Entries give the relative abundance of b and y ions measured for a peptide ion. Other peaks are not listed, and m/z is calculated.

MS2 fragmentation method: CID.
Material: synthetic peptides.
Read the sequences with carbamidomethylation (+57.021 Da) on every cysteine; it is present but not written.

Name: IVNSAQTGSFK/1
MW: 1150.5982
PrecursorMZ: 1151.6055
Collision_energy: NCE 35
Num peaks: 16
327.2027 2 b3
381.2133 6 y3
414.2347 3 b4
438.2347 28 y4
485.2718 16 b5
539.2824 97 y5
613.3304 11 b6
667.3409 45 y6
714.3781 12 b7
738.3781 40 y7
771.3995 7 b8
825.4101 50 y8
858.4316 12 b9
939.4531 100 y9
1005.5000 14 b10
1038.5215 14 y10

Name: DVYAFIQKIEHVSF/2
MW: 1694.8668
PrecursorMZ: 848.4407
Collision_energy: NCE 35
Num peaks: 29
352.1867 1 y3
378.1660 15 b3
449.2031 19 b4
489.2456 15 y4
539.8002 3 b9++
550.8086 3 y9++
596.2715 28 b5
604.3215 7 b10++
618.2882 16 y5
624.3428 7 y10++
659.8613 22 y11++
672.8510 100 b11++
709.3555 41 b6
722.3852 91 b12++
731.3723 41 y6
741.3930 46 y12++
765.9012 21 b13++
790.9272 66 y13++
837.4141 4 b7
859.4672 10 y7
965.5091 3 b8
987.5258 21 y8
1078.5931 19 b9
1100.6099 18 y9
1207.6357 29 b10
1247.6783 12 y10
1318.7155 4 y11
1344.6947 9 b11
1481.7787 3 y12

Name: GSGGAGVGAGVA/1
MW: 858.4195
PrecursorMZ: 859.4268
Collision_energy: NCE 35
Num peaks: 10
473.2718 5 y6
486.2307 9 b7
530.2933 9 y7
543.2521 5 b8
601.3304 5 y8
614.2892 16 b9
658.3519 5 y9
671.3107 16 b10
715.3734 14 y10
770.3792 100 b11

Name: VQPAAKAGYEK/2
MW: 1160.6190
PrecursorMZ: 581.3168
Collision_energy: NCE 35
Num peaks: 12
228.1343 13 b2
276.1554 2 y2
467.2613 6 b5
467.7533 100 y9++
496.2402 1 y4
531.7825 2 y10++
567.2773 3 y5
695.3723 1 y6
766.4094 2 y7
837.4465 1 y8
886.4781 2 b9
934.4993 86 y9

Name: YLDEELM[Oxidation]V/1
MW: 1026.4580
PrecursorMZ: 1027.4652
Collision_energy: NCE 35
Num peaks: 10
378.2057 13 y3
392.1816 8 b3
507.2483 6 y4
521.2242 5 b4
636.2909 7 y5
650.2668 37 b5
751.3179 10 y6
763.3509 84 b6
864.4019 5 y7
910.3863 100 b7

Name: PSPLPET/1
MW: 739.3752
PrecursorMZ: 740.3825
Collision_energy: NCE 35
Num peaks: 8
282.1448 4 b3
346.1609 89 y3
395.2289 52 b4
459.2449 3 y4
492.2816 4 b5
556.2977 100 y5
621.3243 21 b6
643.3297 9 y6

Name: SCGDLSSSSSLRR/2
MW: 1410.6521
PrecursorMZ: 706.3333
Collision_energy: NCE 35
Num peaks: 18
248.0699 2 b2
396.7198 2 y7++
420.1183 6 b4
440.2358 4 y8++
444.3041 1 y3
496.7778 100 y9++
531.3362 2 y4
533.2025 5 b5
554.2913 3 y10++
582.8020 6 y11++
618.3682 3 y5
619.2775 2 b12++
620.2344 3 b6
662.8173 5 y12++
792.4323 4 y7
879.4643 3 y8
992.5483 3 y9
1237.5477 10 b12

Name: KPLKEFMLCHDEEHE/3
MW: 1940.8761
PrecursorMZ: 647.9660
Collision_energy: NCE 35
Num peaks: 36
226.1550 3 b2
272.1059 1 y4++
285.1194 5 y2
339.2391 4 b3
372.2262 2 b6++
398.1488 9 y6++
414.1619 6 y3
437.7464 3 b7++
467.3340 2 b4
478.1642 9 y7++
494.2884 6 b8++
534.7062 9 y8++
543.2045 9 y4
574.3038 26 b9++
596.3766 5 b5
600.2264 4 y9++
658.2314 11 y5
673.7606 10 y10++
700.3467 15 b11++
738.2819 12 y11++
743.4450 3 b6
764.8680 20 b12++
795.2904 19 y6
802.3294 15 y12++
829.3893 35 b13++
858.8715 14 y13++
874.4855 5 b7
897.9188 36 b14++
907.3978 100 y14++
955.3210 11 y7
987.5696 4 b8
1068.4052 5 y8
1147.6002 8 b9
1199.4456 2 y9
1346.5140 1 y10
1475.5566 1 y11